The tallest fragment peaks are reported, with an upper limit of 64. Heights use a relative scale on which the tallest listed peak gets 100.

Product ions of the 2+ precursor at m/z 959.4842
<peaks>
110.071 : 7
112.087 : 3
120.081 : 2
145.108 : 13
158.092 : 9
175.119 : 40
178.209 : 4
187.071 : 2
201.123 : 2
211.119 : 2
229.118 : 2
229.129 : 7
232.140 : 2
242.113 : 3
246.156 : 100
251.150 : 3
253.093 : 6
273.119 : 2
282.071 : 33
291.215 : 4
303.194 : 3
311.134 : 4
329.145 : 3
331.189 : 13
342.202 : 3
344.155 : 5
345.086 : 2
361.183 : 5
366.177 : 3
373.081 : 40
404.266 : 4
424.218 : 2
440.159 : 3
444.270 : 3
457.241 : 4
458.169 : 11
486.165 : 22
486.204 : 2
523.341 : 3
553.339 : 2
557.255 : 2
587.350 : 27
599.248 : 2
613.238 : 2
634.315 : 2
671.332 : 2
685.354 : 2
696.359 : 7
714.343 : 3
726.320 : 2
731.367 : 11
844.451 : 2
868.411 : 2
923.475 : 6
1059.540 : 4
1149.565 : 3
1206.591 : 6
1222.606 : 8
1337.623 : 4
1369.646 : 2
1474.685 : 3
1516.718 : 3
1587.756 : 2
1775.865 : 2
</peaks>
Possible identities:
  [iTRAQ4plex]-WLHDYNTLPGSSIDR (confidence 99%)
Elemental formula: C83[13C]3H128N23[15N]O26 | Monoisotopic mass: 1916.9503 Da | Mass error: +1.9 ppm | Protein: ATP synthase subunit s, mitochondrial (Dmac2l, Q9CRA7) | Location: 70-84 | Measured neutral mass: 1916.954 Da
Annotated peaks: H immonium (110.071); R-NH3 immonium (112.087); cleaved tag (145.108); y1-NH3 (158.092); y1 (175.119); internal-PGS (242.113); y2-NH3 (273.119); a1 (303.194); internal-PGSS (329.145); b1 (331.189); internal-LHD (366.177); b2 (444.270); a3 (553.339); internal-PGSSID (557.255); y6 (634.315); b10++ (671.332); b4 (696.359); y7-NH3 (714.343); y7 (731.367); y8 (844.451); y10 (1059.540); y11 (1222.606); y12 (1337.623); y13 (1474.685); y14 (1587.756)

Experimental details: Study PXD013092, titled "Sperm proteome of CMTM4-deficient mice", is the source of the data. The sample analysed here came from Mus musculus. Proteins were subjected to digestion with trypsin. Which instrument? Q Exactive.